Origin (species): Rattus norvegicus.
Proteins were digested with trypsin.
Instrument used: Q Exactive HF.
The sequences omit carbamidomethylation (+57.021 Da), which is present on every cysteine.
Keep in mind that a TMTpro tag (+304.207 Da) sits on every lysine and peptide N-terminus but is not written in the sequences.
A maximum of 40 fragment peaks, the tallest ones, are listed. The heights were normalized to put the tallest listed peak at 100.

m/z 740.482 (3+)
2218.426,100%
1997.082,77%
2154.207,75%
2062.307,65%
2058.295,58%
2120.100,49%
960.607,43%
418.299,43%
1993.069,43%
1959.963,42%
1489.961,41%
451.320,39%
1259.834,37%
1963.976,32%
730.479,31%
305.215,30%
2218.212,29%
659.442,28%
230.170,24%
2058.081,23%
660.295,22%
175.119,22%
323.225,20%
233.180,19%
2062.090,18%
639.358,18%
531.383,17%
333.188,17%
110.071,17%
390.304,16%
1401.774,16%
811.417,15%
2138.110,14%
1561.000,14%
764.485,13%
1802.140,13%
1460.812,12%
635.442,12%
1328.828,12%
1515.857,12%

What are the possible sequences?
IIQAPKPVEAIK - 99%

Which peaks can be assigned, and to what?
305.22: whole tag, 390.30: a(1), 418.30: b(1), 451.32: y(1), 531.38: b(2), 635.44: y(3), 659.44: b(3), 730.48: b(4), 764.49: y(4), 960.61: y(6), 1259.83: b(6), 1489.96: y(8), 1561.00: y(9), 1802.14: y(11)

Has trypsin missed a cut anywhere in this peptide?
None.